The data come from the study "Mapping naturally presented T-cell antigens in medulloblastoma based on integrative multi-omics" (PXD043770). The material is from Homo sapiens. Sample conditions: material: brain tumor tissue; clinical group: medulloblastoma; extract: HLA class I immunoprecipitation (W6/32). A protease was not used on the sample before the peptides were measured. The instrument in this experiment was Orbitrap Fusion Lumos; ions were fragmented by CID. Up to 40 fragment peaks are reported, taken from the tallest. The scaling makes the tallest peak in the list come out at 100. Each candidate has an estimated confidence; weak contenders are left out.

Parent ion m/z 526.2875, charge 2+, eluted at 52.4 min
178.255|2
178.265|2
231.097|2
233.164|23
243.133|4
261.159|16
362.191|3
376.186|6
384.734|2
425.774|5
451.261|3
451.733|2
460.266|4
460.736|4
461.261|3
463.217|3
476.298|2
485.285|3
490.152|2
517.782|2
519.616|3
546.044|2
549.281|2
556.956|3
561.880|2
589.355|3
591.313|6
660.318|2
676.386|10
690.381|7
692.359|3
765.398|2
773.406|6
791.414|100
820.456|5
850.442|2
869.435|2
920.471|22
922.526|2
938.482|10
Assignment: IFDSKVTEI
Confidence: very strong, 99%
Modifications: none; Calculated monoisotopic mass: 1050.5597 Da; Explained intensity: 43%; Bond coverage: 7 of 8; Measured neutral mass: 1050.560 Da; Stretches of unproven order: T7-E8
Matched peaks: 362.191 (y3) | 461.261 (y4) | 589.355 (y5) | 676.386 (y6) | 938.482 (y8) | 261.159 (b2) | 376.186 (b3) | 463.217 (b4) | 591.313 (b5) | 690.381 (b6) | 920.471 (b8) | 460.736 (b8(2+)) | 243.133 (y2-H2O) | 451.733 (b8-H2O(2+)) | 233.164 (a2) | 231.097 (internal TE)